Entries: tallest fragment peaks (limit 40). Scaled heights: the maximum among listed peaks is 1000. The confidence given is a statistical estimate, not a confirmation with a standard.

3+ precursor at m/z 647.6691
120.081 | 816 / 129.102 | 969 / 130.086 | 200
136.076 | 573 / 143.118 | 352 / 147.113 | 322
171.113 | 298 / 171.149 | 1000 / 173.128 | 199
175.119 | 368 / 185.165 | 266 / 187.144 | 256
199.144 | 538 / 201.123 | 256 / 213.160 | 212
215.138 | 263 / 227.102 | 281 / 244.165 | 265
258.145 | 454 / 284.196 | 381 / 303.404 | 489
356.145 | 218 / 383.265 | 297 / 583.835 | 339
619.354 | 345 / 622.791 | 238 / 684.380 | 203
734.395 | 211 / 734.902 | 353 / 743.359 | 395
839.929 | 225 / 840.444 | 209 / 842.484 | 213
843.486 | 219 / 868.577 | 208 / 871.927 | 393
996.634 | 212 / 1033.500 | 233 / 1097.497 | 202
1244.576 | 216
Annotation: 175.119 y1+ | 1097.497 y9+ | 1244.576 y10+ | 622.791 y10++ | 743.359 y12++ | 871.927 y15++ | 199.144 b2+ | 1033.500 y9-CH4SO+ | 839.929 y15-CH4SO++ | 171.149 a2+ | 258.145 int VSA | 284.196 int AVL | 120.081 immonium F
Proposed sequence: VVSAVLQFGNM(ox)AFKEER, fairly confident
Matched intensity: 40% | Precursor neutral mass: 1939.985 Da

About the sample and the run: The sample was digested using trypsin. Spectra were acquired by HCD fragmentation.